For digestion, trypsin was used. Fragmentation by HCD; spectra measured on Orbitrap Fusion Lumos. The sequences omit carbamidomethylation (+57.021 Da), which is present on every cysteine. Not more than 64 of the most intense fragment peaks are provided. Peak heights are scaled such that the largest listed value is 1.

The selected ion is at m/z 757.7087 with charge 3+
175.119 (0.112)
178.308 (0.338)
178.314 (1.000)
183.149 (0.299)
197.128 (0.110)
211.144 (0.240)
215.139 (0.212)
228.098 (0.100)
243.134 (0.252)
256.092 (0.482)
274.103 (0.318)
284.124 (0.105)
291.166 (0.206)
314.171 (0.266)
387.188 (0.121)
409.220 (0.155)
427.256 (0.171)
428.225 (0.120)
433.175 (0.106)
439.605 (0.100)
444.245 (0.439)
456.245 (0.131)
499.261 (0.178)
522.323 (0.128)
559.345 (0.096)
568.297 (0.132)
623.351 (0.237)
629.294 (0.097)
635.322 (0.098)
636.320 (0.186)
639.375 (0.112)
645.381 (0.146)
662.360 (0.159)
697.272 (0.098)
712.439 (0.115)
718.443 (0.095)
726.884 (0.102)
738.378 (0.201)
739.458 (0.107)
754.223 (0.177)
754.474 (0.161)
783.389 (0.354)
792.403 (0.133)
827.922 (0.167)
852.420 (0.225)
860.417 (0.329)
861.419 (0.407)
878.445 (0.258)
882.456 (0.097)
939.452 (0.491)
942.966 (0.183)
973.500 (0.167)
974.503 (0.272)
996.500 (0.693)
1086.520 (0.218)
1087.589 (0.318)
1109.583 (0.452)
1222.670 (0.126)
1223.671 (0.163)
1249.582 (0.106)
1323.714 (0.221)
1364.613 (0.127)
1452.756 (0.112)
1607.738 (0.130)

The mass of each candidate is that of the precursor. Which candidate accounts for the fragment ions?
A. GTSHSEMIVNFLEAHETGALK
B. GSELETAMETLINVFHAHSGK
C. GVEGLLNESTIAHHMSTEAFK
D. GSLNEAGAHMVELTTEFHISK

B, namely GSELETAMETLINVFHAHSGK.

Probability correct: 99%
Marked peaks:
y9	996.500
b3-H2O	256.092
y10	1109.583
y7	783.389
b3	274.103
y16++	878.445
y12	1323.714
y3	291.166
y6	636.320
y17++	942.966
y5	499.261
y15++	827.922
y11 isotope	1223.671
y12++	662.360
y14++	792.403
y11	1222.670
b4	387.188
y4	428.225
y13	1452.756
internal ETAM	433.175
y13++	726.884
y8	882.456
Another precursor seems to contribute: ELAILLGMLDPAEK (2+), giving b2 243.134, b3 314.171, b4 427.256, y4 444.245, y8 860.417, y9 973.500